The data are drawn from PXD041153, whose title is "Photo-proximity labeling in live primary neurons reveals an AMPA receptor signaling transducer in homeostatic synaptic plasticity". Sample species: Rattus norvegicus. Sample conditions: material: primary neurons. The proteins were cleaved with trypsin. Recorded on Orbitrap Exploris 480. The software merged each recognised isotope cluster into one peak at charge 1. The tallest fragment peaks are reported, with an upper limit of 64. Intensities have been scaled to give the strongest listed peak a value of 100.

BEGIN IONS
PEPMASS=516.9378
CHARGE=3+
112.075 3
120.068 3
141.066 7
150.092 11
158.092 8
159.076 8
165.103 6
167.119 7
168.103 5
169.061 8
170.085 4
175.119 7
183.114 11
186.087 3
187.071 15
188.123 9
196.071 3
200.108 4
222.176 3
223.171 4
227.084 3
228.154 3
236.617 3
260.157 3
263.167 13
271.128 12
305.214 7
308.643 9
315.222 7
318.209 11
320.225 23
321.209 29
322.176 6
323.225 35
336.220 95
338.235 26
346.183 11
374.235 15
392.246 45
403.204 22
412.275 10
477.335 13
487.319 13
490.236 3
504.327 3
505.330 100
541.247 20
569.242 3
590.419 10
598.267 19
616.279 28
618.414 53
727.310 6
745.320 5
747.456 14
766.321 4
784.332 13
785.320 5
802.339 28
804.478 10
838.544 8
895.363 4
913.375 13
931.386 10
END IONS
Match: [TMTpro]-SLLEGEGS[Dehydrated]SGGGGR [0.80] / [TMTpro]-SLLEGEGSS[Dehydrated]GGGGR [0.10]
From protein: Keratin, type I cytoskeletal 10 (KRT10, P13645) | Neutral mass: 1547.792 Da
Interpreted peaks (best match): y(1)-NH3 158.092 | internal EG-CO 159.076 | internal EG-H2O 169.061 | y(1) 175.119 | internal EG 187.071 | y(6)-H2O++ 236.617 | y(7)-H2O++ 271.128 | whole tag 305.214 | y(8)++ 308.643 | y(4) 346.183 | b(1) 392.246 | y(5) 403.204 | a(2) 477.335 | b(2)-H2O 487.319 | y(6) 490.236 | b(2) 505.330 | y(7)-H2O 541.247 | a(3) 590.419 | y(8)-H2O 598.267 | y(8) 616.279 | b(3) 618.414 | y(9)-H2O 727.310 | y(9) 745.320 | b(4) 747.456 | y(10)-H2O 784.332 | y(10)-NH3 785.320 | y(10) 802.339 | b(5) 804.478 | y(11)-H2O 913.375 | y(11) 931.386